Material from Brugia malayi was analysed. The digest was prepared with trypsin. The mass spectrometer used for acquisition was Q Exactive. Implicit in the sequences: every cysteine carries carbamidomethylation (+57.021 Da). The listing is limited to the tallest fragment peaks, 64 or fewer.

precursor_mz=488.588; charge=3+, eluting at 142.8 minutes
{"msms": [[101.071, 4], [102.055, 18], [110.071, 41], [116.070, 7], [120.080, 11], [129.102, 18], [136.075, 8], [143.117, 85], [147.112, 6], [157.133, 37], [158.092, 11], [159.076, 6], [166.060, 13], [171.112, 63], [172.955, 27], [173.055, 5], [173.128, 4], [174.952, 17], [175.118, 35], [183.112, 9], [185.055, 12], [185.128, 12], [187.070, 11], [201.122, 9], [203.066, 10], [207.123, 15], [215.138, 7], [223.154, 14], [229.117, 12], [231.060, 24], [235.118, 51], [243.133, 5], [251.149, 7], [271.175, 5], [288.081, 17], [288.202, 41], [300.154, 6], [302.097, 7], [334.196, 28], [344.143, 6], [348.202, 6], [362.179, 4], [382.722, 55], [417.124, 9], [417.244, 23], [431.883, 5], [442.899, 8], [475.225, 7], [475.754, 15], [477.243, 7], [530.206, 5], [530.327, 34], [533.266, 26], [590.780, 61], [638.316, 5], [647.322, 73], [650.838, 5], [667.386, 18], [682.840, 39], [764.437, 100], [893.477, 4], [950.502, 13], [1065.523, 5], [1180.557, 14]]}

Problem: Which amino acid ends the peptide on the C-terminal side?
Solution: Arginine, R.

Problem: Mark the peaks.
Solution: 764.437 is y6, 143.117 is a2, 647.322 is y11 2+, 171.112 is b2, 590.780 is y10 2+, 382.722 is y6 2+, 235.118 is internal-PH, 110.071 is imm H, 288.202 is y2, 682.840 is y12 2+, 157.133 is internal-AL-CO, 175.118 is y1, 530.327 is y4, 334.196 is y5 2+, 533.266 is y9 2+, 231.060 is internal-DD, 417.244 is y3, 667.386 is y5, 102.055 is imm E, 288.081 is internal-DDG, 207.123 is internal-PH-CO, 475.754 is y8 2+, 223.154 is internal-HI-CO, 1180.557 is y10, 950.502 is y8, 229.117 is internal-LD, 185.128 is internal-AL, 187.070 is internal-GE, 158.092 is y1-NH3, 203.066 is internal-DD-CO, 417.124 is internal-DDGE, 201.122 is internal-LD-CO, 251.149 is internal-HI, 302.097 is internal-DGE, 477.243 is internal-EPHI, 215.138 is internal-IE-CO, 348.202 is internal-PHI, 300.154 is internal-ALD, 344.143 is internal-LDD, 159.076 is internal-GE-CO, 1065.523 is y9, 431.883 is y11 3+, 173.055 is internal-DG, 243.133 is internal-IE, 638.316 is y11-H2O 2+, 271.175 is y2-NH3, 893.477 is y7

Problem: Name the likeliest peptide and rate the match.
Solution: VALDDGEPHIELR
Reliability: 0.99